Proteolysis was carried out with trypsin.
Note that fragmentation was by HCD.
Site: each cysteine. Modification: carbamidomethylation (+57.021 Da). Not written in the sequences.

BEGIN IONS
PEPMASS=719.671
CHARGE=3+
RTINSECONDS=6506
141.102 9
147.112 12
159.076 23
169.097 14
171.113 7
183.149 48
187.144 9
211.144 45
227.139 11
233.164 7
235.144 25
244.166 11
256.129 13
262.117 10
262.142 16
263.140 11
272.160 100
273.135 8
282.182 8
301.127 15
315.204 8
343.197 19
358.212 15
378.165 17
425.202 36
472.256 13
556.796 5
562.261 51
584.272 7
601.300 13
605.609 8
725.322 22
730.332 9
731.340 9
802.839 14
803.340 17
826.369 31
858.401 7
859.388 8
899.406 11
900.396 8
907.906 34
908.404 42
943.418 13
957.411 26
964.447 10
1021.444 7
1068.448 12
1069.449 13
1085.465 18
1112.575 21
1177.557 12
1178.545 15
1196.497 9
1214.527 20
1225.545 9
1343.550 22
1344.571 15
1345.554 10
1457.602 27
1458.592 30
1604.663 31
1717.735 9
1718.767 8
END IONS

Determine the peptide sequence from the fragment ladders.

The neutral mass is 2155.991 Da for the 3+ precursor at m/z 719.671.

Beginning at water plus a proton (19.018), read the y ions from the C-terminus:
y1 147.112: +128.094 = K
y2 262.142: +115.030 = D
y3 425.202: +163.060 = Y
y4 562.261: +137.059 = H
y5 725.322: +163.061 = Y
y6 826.369: +101.047 = T
y7 957.411: +131.042 = M
y8 1085.465: +128.054 = Q
y9 1214.527: +129.062 = E
y10 1343.550: +129.023 = E
y11 1457.602: +114.052 = N
y12 1604.663: +147.061 = F
y13 1717.735: +113.072 = L/I
From the last y ion to the whole peptide (MH+): 439.26 = an unread stretch

The b-ion series, read from the N-terminus, with a start of 1.007 (one proton):
b2 159.076: +158.069 = possibly A + S, or G + T (order not shown)
b3 272.160: +113.084 = L/I
b4 343.197: +71.037 = A

Given the precursor mass, the b ion at 343.197 and the y ion at 1717.735 break bonds that are 97.07 apart: P

So far the sequence reads [gap 158.069]LAPLFNEEQMTYHYDK, with masses in place of the unread parts. I and L are not distinguished.

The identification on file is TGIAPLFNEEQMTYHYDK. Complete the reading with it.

158.069: TG, 158.069 by calculation
Whole peptide: calculated 2155.988 Da, measured 2155.991.

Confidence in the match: near certain
Fragment ions: 272.160 (b(3)) | 562.261 (y(4)) | 183.149 (int(PL-CO)) | 211.144 (int(PL)) | 908.404 (y(14)^2+ 13C) | 425.202 (y(3)) | 907.906 (y(14)^2+) | 826.369 (y(6)) | 1604.663 (y(12)) | 1457.602 (y(11)) | 957.411 (y(7)) | 159.076 (b(2)) | 725.322 (y(5)) | 1343.550 (y(10)) | 1214.527 (y(9)) | 343.197 (b(4)) | 1085.465 (y(8)) | 803.340 (y(12)^2+ 13C) | 262.142 (y(2)) | 301.127 (int(YH)) | 358.212 (int(PLF)) | 169.097 (int(AP)) | 802.839 (y(12)^2+) | 1069.449 (y(8)-NH3 13C) | 943.418 (y(15)^2+) | 472.256 (int(PLFN)) | 601.300 (int(PLFNE)) | 147.112 (y(1)) | 1068.448 (y(8)-NH3) | 899.406 (y(14)-NH3^2+) | 244.166 (a(3)) | 262.117 (int(FN)) | 1196.497 (y(9)-H2O) | 141.102 (int(AP-CO)) | 1717.735 (y(13)) | 282.182 (int(IAP)) | 273.135 (int(YH-CO)) | 315.204 (a(4)) | 859.388 (y(13)^2+) | 171.113 (int(GI)) | 858.401 (b(15)-NH3^2+)